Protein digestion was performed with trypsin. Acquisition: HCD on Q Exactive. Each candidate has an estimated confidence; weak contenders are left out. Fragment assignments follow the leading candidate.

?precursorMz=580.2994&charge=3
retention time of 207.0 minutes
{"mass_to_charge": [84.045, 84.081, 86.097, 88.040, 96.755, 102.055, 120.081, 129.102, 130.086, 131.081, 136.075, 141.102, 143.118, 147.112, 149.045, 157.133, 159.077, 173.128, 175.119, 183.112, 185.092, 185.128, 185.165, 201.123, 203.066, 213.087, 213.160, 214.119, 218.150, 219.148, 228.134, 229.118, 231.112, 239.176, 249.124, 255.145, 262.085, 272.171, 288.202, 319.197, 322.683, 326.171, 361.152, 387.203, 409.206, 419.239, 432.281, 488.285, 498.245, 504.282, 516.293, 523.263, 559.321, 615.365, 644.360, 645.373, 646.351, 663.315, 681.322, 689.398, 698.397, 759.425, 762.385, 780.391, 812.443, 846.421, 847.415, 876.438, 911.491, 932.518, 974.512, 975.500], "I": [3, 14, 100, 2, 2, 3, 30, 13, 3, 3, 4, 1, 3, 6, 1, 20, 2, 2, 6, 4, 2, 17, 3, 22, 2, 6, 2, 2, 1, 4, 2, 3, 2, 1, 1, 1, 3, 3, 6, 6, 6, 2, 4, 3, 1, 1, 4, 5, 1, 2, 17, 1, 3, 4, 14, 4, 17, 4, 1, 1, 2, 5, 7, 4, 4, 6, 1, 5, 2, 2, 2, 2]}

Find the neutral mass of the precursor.
(m/z − 1.00728) × 3 = 1737.876 Da.

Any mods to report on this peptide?
No reportable modification.

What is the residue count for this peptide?
Peptide length = 15 residues.

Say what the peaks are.
y1+ (147.112) | y2+ (218.150) | y3+ (319.197) | y4+ (432.281) | y6+ (644.360) | y6++ (322.683) | y8+ (846.421) | b5+ (681.322) | b6+ (780.391) | y1-H2O+ (129.102) | y1-NH3+ (130.086) | y2-NH3+ (201.123) | b3-H2O+ (387.203) | b5-H2O+ (663.315) | b6-H2O+ (762.385) | a1+ (102.055) | a2+ (249.124) | int. DP-CO (185.092) | int. VI-CO (185.165) | int. SD (203.066) | int. DP (213.087) | int. VI (213.160) | int. DI (229.118) | int. PDI (326.171) | int. KEFV (504.282) | imm. E-H2O (84.045) | imm. K-NH3 (84.081) | imm. L/I (86.097) | imm. D (88.040) | imm. F (120.081)

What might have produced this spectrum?
EFKEFVISDPDITAK [99%]

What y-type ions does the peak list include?
y1, y2, y3, y4, y6 and y8.